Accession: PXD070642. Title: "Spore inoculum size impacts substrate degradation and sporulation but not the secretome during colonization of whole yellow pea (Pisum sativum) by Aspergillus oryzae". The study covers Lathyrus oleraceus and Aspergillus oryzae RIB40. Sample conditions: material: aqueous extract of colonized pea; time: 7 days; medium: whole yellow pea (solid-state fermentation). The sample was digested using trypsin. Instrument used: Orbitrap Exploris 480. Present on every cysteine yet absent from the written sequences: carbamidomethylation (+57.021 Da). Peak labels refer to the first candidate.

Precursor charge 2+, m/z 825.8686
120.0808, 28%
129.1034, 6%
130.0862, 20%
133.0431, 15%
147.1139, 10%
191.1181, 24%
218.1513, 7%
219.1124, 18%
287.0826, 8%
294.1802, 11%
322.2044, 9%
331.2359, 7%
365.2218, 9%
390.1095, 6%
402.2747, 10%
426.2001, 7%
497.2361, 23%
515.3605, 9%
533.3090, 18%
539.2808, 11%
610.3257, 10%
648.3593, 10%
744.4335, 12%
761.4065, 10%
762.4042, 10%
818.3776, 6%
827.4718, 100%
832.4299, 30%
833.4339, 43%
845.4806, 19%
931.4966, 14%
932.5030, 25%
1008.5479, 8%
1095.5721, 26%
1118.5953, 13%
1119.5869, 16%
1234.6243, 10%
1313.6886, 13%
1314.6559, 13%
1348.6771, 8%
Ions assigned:
147.11 → y1
294.18 → y2
365.22 → y3
533.31 → y5
761.41 → y7
832.43 → y8
931.50 → y9
129.10 → y1-18
130.09 → y1-17
287.08 → b3-18
390.11 → int(CND)
120.08 → imm F
133.04 → imm C(cam)
Possible sequences: {"GSCNDWVANNPAAFK": "99%"}
Mods: only the fixed ones
Theoretical neutral mass: 1649.7256 Da
Intensity explained: 28%
Bond coverage: 7 of 14
Organism: Aspergillus oryzae